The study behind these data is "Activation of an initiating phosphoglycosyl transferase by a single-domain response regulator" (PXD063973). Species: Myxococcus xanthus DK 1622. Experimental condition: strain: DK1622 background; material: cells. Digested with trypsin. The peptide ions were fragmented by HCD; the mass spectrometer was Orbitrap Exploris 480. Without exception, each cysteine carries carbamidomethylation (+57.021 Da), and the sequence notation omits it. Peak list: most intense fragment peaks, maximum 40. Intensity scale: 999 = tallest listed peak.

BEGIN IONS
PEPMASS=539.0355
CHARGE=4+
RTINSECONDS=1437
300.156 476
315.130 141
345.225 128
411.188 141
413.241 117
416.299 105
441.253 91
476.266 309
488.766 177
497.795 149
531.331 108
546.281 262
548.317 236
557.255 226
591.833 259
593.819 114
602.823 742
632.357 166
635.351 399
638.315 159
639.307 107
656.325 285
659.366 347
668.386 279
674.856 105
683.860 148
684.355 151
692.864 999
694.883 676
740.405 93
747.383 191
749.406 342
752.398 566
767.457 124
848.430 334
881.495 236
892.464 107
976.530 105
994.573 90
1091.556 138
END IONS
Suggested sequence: ELADQVIDSSTLNVHDLKR - confident, 99%
Formula: C91H153N27O33
Monoisotopic mass: 2152.1124 Da
Error: +0.2 ppm
Intensity explained: 49%
Bond coverage: 12 of 18
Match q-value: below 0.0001
Stretches of unproven order: E1-Q5, L17-R19
Ion assignments: [(416.299, "y3"), (531.331, "y4"), (668.386, "y5"), (767.457, "y6"), (881.495, "y7"), (441.253, "y7++"), (994.573, "y8"), (497.795, "y8++"), (548.317, "y9++"), (591.833, "y10++"), (635.351, "y11++"), (692.864, "y12++"), (749.406, "y13++"), (557.255, "b5"), (656.325, "b6"), (683.860, "y12-H2O++"), (684.355, "y12-NH3++"), (740.405, "y13-H2O++"), (411.188, "b4-H2O"), (638.315, "b6-H2O"), (639.307, "b6-NH3"), (315.130, "int. ADQ")]
Likely co-fragmented peptide: LDAILDKTDGVMVAR, charge 3, m/z 539.63; its peaks: b3 300.156, y3 345.225, b4 413.241, y4 476.266, y6 632.357, y7 747.383, y8 848.430, y9 976.530, y10 1091.556